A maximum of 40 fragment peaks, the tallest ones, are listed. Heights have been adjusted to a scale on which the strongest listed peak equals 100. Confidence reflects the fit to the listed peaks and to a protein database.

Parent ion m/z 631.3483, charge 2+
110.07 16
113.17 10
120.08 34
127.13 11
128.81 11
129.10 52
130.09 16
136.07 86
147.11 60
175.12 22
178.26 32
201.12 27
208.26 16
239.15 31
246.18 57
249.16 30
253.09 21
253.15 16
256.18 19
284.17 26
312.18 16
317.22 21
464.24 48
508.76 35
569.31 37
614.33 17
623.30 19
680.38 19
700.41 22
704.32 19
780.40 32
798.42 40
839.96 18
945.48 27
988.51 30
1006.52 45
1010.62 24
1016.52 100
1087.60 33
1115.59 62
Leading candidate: VRPTDGATFAVK
Probability correct: 0.99
Modified residues: none; Monoisotopic mass: 1260.6826 Da; Observed mass: 1260.682 Da; Order taken from the database: V1-R2, P3-D5, G6-T8
Ion assignments: 120.08 -> immonium F | 129.10 -> y1-H2O | 130.09 -> y1-NH3 | 147.11 -> y1 | 239.15 -> b2-NH3 | 246.18 -> y2 | 256.18 -> b2 | 317.22 -> y3 | 464.24 -> b9-H2O^2+ | 508.76 -> b10^2+ | 569.31 -> b5 | 780.40 -> b8-H2O | 798.42 -> b8 | 945.48 -> b9 | 988.51 -> y10-H2O | 1006.52 -> y10 | 1016.52 -> b10 | 1087.60 -> a11 | 1115.59 -> b11

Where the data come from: Sample details: organism: Saccharomyces cerevisiae. The enzyme used for digestion was trypsin. Fragmentation technique: HCD.